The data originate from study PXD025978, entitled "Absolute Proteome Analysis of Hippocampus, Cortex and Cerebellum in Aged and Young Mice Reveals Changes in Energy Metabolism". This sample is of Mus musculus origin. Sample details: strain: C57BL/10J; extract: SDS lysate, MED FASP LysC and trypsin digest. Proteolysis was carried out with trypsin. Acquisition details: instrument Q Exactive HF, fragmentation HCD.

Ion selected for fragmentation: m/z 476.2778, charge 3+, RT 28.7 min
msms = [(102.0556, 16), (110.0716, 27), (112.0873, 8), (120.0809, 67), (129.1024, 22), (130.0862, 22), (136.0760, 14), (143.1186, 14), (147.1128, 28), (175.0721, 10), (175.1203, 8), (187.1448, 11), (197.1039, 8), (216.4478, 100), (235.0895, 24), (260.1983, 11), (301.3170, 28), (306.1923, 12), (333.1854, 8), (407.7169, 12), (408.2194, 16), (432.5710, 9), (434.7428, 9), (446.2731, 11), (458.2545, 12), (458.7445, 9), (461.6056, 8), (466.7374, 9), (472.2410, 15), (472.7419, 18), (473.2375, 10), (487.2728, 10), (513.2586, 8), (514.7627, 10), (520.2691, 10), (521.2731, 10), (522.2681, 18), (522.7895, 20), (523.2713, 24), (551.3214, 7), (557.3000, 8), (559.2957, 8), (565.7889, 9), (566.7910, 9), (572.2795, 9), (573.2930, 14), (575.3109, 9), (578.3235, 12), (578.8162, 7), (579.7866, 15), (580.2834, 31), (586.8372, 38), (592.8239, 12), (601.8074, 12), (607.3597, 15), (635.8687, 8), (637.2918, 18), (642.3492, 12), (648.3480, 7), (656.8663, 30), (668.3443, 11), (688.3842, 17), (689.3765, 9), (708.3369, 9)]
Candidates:
1. GRIQRQLEITGR, probability 0.90
Modified residues: none
Calculated mass: 1425.8164 Da
Share of listed intensity explained: 10%
Bond coverage: 6 of 11
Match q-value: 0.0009
Measured neutral mass: 1425.812 Da
Peak labels: 102.06 = Imm-E; 112.09 = Imm-R-17; 175.12 = y1; 197.10 = b2-17; 306.19 = b5(2+); 333.19 = y3; 446.27 = y4; 557.30 = y5-18; 575.31 = y5; 607.36 = y10(2+)